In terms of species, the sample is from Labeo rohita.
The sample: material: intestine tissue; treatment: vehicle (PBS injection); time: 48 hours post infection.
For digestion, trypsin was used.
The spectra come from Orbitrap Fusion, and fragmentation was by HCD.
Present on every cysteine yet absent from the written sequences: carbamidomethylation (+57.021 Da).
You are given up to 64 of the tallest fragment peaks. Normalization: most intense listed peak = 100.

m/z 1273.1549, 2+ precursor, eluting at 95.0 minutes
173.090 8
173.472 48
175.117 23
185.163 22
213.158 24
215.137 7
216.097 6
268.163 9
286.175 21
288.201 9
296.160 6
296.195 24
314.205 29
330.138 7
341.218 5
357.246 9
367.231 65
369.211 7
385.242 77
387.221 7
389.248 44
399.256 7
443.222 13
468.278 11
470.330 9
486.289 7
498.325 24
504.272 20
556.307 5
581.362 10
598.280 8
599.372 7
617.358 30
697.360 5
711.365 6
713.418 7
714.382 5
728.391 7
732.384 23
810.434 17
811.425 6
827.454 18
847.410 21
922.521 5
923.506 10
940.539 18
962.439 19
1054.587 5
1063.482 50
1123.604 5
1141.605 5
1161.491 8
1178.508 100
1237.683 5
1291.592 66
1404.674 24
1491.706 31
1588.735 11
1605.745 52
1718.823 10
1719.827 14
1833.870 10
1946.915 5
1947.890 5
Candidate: VITAITNNINSLIDTDDDLDTLR
Reliability: 99%
PTMs: none
Molecular formula: C107H181N29O42
Monoisotopic mass: 2544.2919 Da
Share of listed intensity explained: 88%
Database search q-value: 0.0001
Observed mass: 2544.295 Da
Fragment matches: {"y10": 1178.508, "b4": 385.242, "y11": 1291.592, "b4-18": 367.231, "y14": 1605.745, "y9": 1063.482, "y3": 389.248, "y13": 1491.706, "y5": 617.358, "b3": 314.205, "b2": 213.158, "b3-18": 296.195, "y12": 1404.674, "b5": 498.325, "y6": 732.384, "y1": 175.117, "a2": 185.163, "int ITA": 286.175, "y7": 847.410, "y4": 504.272, "y8": 962.439, "b9": 940.539, "b8": 827.454, "b8-17": 810.434, "y15 isotope": 1719.827, "int ITNN": 443.222, "y14-17": 1588.735, "b6-18": 581.362, "b9-17": 923.506, "y15": 1718.823, "a4": 357.246, "y2": 288.201, "a5": 470.330, "int ITA-18": 268.163, "int TA": 173.090, "y10-17": 1161.491, "b6": 599.372, "int TAIT": 387.221, "int IT": 215.137, "int ITAI": 399.256, "int TNN": 330.138, "b7": 713.418, "int TN": 216.097, "y17": 1946.915, "b10": 1054.587, "b9-18": 922.521, "b11-18": 1123.604, "b11": 1141.605}